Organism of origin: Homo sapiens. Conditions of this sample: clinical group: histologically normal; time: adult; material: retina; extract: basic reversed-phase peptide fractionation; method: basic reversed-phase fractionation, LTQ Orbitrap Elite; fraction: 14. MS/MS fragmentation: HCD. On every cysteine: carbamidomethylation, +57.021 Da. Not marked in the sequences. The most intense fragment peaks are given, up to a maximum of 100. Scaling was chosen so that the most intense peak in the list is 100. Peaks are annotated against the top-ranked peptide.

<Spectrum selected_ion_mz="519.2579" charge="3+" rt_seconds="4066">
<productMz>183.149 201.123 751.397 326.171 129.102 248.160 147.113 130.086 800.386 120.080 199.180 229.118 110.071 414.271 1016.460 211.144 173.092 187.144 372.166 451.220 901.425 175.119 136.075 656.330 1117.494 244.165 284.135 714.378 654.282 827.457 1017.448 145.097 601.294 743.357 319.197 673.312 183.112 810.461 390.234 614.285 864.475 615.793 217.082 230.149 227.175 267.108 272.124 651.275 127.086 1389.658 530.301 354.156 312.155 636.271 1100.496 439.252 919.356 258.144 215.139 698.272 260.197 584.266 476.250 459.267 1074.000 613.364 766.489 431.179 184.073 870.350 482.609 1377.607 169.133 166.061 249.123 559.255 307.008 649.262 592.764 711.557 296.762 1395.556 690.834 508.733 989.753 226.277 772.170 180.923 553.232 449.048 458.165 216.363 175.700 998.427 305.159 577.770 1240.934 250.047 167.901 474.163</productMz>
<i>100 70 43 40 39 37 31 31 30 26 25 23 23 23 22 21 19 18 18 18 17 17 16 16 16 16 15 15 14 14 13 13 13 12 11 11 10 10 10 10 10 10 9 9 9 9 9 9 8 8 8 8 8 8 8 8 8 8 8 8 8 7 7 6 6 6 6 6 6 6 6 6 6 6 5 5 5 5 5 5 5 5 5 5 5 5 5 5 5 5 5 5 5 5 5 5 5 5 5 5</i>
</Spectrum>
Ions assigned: 110.071 -> Imm-H, 129.102 -> y1-H2O, 130.086 -> y1-NH3, 147.113 -> y1, 183.149 -> a2, 211.144 -> b2, 230.149 -> y2-H2O, 248.160 -> y2, 272.124 -> EAA internal, 319.197 -> y3, 326.171 -> b3, 390.234 -> y4, 439.252 -> b4, 451.220 -> y9++, 508.733 -> y10++, 559.255 -> y11++, 615.793 -> y12++, 656.330 -> y6, 673.312 -> y13++, 743.357 -> y7, 800.386 -> y8, 901.425 -> y9, 1016.460 -> y10, 1100.496 -> y11-NH3, 1117.494 -> y11
Assignment: PLDLTDTGSHEAATK (confidence 99%)
Mods: none
Chemical formula: C65H106N18O26
Precursor mass error: -0.4 ppm
Backbone bonds with an ion: 12 of 14
Stretches of unproven order: P1-L2, H10-E11